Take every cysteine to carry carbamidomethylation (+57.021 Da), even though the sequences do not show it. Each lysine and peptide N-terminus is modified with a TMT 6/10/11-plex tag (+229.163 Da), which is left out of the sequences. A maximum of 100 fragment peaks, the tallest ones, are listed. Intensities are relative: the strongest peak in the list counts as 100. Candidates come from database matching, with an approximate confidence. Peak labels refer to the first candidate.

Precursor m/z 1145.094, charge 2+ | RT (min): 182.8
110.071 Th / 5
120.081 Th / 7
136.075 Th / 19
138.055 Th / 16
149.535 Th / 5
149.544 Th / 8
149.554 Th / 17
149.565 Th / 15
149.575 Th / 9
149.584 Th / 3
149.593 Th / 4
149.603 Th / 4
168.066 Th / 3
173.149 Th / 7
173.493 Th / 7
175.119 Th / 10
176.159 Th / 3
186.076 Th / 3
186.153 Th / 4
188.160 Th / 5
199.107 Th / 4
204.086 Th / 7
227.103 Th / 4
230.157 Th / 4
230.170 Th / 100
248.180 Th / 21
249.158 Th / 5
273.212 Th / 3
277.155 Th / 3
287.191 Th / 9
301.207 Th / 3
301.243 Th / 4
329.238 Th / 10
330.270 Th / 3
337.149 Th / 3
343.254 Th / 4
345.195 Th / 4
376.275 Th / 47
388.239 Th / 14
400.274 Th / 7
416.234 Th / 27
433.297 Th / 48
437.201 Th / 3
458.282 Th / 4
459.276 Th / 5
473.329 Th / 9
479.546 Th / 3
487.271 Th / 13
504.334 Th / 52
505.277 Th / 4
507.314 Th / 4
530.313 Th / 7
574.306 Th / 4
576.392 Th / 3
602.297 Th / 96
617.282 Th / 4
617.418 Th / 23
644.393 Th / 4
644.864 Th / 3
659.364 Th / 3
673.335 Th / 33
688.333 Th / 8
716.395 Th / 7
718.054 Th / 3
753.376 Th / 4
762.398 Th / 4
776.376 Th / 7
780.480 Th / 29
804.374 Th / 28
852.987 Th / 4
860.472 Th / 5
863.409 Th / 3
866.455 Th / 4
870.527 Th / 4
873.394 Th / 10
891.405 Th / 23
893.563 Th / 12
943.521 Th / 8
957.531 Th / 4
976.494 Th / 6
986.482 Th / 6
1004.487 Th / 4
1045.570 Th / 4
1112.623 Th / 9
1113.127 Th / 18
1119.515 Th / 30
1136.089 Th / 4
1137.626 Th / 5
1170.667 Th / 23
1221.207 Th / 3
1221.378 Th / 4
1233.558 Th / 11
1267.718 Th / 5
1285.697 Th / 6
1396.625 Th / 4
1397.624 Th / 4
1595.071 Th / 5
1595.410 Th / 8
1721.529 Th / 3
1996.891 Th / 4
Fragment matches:
ion	m/z
y1+	376.275
y2+	433.297
y3+	504.334
y4+	617.418
y5+	780.480
y6+	893.563
y9+	1170.667
y10+	1285.697
b1+	287.191
b2+	416.234
b3+	487.271
b4+	602.297
b5+	673.335
b6+	804.374
b7+	891.405
b8+	1004.487
b9+	1119.515
b11+	1233.558
b12+	1396.625
b7-H2O+	873.394
b8-H2O+	986.482
a2+	388.239
a3+	459.276
a4+	574.306
a6+	776.376
a7+	863.409
a8+	976.494
precursor-H2O++	1136.089
int YI-CO	249.158
int YI	277.155
imm. Y	136.075
whole tag	230.170
b12+ isotope	1397.624
Top hit: GEADAMSLDGGYIYIAGK
Certainty: 65%
Also possible: GEADAMSLDGGYLYIAGK - 30%
The sequence fits with Ile and with Leu.
Observed mass: 2288.173 Da

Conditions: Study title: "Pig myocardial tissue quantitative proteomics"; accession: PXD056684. organism=Sus scrofa domesticus. Experimental condition: strain: Large White; material: myocardial tissue. Enzymatic digestion was performed using trypsin. Precursors were fragmented using HCD; instrument: Orbitrap Fusion.